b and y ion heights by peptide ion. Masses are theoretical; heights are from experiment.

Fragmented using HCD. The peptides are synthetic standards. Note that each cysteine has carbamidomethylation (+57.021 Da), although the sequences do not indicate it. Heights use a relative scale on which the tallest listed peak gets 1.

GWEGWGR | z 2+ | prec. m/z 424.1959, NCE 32
604.28/1.000 (y5)
475.24/0.716 (y4)
430.17/0.016 (b4)
418.22/0.071 (y3)
373.15/0.023 (b3)
302.65/0.011 (y5 2+)
244.11/0.482 (b2)
232.14/0.146 (y2)
175.12/0.119 (y1)

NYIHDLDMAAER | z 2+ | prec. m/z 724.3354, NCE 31
1333.62/0.005 (y11)
1273.55/0.010 (b11)
1170.56/0.173 (y10)
1144.51/0.012 (b10)
1073.47/0.017 (b9)
1057.47/0.808 (y9)
1002.43/0.014 (b8)
920.41/0.662 (y8)
871.39/0.048 (b7)
805.39/0.280 (y7)
756.37/0.028 (b6)
692.30/0.166 (y6)
667.31/0.079 (y11 2+)
643.28/0.079 (b5)
585.78/0.312 (y10 2+)
577.28/0.276 (y5)
529.24/1.000 (y9 2+)
528.26/0.104 (b4)
446.24/0.053 (y4)
391.20/0.243 (b3)
375.20/0.031 (y3)
304.16/0.019 (y2)
278.11/0.547 (b2)
175.12/0.104 (y1)

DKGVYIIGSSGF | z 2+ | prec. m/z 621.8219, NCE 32
1077.56/0.062 (b11)
1020.54/0.032 (b10)
933.50/0.047 (b9)
846.47/0.078 (b8)
843.42/0.019 (y8)
789.45/0.216 (b7)
680.36/0.034 (y7)
676.37/0.436 (b6)
567.28/0.282 (y6)
563.28/0.167 (b5)
539.28/0.015 (b11 2+)
454.19/0.182 (y5)
423.74/0.026 (b8 2+)
400.22/0.169 (b4)
397.17/0.066 (y4)
395.23/0.030 (b7 2+)
338.69/0.010 (b6 2+)
310.14/0.284 (y3)
301.15/0.054 (b3)
244.13/0.067 (b2)
223.11/0.566 (y2)
166.09/1.000 (y1)

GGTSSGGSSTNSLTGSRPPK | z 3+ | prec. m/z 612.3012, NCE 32
1056.58/0.123 (y10)
942.54/0.153 (y9)
855.50/0.208 (y8)
810.40/0.637 (y17 2+)
766.89/1.000 (y16 2+)
742.42/0.953 (y7)
723.37/0.810 (y15 2+)
694.86/0.315 (y14 2+)
666.35/0.115 (y13 2+)
641.37/0.503 (y6)
622.83/0.165 (y12 2+)
584.35/0.063 (y5)
579.32/0.054 (y11 2+)
497.32/0.068 (y4)
390.16/0.064 (b5)
371.71/0.144 (y7 2+)
341.22/0.260 (y3)
303.13/0.052 (b4)
244.17/0.091 (y2)
216.10/0.253 (b3)
147.11/0.097 (y1)
115.05/0.051 (b2)

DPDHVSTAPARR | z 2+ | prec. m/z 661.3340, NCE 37
857.50/0.052 (y8)
758.43/0.155 (y7)
671.39/0.032 (y6)
603.82/0.856 (y11 2+)
564.24/0.046 (b5)
555.29/0.053 (y10 2+)
499.31/0.054 (y4)
497.78/1.000 (y9 2+)
465.17/0.116 (b4)
175.12/0.362 (y1)